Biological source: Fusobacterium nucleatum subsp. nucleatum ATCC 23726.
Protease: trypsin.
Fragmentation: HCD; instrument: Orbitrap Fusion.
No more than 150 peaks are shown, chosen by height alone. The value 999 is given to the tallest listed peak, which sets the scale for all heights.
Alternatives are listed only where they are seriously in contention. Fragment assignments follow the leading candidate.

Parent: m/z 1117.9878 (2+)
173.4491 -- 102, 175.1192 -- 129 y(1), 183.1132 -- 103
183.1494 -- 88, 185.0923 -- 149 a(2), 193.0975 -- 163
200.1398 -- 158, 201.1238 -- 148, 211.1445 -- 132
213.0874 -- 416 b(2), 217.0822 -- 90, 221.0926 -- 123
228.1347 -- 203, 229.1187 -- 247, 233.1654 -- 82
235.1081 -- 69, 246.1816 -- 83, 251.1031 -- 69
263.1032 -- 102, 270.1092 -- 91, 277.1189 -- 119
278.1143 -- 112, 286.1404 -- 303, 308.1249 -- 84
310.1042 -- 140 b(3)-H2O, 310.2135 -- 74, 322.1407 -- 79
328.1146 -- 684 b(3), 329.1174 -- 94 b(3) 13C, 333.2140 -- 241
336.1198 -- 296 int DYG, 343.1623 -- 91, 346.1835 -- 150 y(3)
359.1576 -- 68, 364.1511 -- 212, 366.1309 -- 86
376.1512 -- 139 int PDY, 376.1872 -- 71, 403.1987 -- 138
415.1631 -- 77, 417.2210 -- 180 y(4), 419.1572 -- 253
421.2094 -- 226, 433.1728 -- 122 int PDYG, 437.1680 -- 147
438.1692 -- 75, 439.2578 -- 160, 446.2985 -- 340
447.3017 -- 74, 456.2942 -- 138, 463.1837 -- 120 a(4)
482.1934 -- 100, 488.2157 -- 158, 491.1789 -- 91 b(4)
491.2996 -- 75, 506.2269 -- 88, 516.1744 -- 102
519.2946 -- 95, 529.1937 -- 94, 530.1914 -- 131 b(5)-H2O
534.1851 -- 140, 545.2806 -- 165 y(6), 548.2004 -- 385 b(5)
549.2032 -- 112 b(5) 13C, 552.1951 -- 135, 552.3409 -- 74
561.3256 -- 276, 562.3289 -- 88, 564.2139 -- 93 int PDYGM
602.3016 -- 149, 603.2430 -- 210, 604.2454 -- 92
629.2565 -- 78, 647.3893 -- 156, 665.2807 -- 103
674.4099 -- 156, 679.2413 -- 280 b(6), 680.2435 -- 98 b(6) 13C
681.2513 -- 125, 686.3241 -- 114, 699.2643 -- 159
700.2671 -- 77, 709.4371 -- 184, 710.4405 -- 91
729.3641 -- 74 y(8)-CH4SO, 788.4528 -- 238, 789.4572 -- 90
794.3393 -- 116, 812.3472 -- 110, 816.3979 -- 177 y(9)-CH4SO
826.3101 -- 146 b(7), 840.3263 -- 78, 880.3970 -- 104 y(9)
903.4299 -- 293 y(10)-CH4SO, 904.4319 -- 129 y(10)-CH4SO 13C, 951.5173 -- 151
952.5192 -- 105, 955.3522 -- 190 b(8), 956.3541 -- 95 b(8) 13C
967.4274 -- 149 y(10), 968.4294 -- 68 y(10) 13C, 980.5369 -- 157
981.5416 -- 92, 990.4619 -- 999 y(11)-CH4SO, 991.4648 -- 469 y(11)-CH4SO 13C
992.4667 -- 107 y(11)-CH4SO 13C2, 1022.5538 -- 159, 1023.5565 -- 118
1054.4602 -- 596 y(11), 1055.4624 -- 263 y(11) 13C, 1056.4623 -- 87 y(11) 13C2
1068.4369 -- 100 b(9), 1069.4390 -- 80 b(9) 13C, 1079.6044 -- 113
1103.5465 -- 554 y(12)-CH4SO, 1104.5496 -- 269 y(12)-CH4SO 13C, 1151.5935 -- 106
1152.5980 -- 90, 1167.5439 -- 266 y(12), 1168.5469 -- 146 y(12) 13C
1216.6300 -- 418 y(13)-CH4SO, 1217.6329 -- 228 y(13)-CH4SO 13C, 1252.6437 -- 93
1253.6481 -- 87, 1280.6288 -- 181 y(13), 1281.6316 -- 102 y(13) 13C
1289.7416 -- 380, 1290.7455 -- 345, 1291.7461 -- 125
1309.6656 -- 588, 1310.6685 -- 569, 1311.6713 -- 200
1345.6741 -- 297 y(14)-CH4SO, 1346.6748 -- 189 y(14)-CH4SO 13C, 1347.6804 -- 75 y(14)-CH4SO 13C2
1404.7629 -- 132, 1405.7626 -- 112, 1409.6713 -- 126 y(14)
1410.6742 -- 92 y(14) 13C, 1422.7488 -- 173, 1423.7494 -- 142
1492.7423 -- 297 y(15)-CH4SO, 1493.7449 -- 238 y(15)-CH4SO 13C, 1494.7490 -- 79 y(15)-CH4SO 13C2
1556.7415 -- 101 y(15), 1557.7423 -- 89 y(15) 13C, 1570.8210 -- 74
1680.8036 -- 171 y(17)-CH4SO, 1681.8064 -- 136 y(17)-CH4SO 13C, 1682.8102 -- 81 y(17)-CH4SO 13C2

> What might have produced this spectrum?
{"DPDYGMFELISSSTM[Oxidation]GAAGNR": "99%"}
Probably mixed in: IDGYTDFIGTEAYNLDLSVK, charge 2, m/z 1117.55; its peaks: 229.1187 (b(2)), 246.1816 (y(2)), 286.1404 (b(3)), 333.2140 (y(3)), 446.2985 (y(4)), 561.3256 (y(5)), 665.2807 (b(6)), 674.4099 (y(6)), 788.4528 (y(7)), 812.3472 (b(7)), 951.5173 (y(8)), 1022.5538 (y(9)), 1151.5935 (y(10)), 1252.6437 (y(11)), 1309.6656 (y(12)), 1422.7488 (y(13))